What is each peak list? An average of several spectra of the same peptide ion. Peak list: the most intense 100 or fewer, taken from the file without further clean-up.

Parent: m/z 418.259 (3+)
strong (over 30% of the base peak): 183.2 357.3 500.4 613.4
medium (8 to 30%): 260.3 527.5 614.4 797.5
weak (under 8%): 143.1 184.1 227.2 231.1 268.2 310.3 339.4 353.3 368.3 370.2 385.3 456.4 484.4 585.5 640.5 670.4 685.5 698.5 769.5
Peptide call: LRDDLIAVPIK [near certain]
Modifications: none | Chemical formula: C57H101N15O16 | Explained intensity: 85% | Order not fixed by the main ion series: L1-D3, I10-K11
Peak identities:
260.3,y2
339.4,y3-H2O
357.3,y3
385.3,b3
456.4,y4
500.4,b4
527.5,y5
585.5,a5
613.4,b5
614.4,b5 isotope
640.5,y6
698.5,a6
769.5,a7
797.5,b7

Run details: Sample organism: Zea mays. The fragmentation method was HCD. The fragment scans are low resolution (about ±0.5 m/z).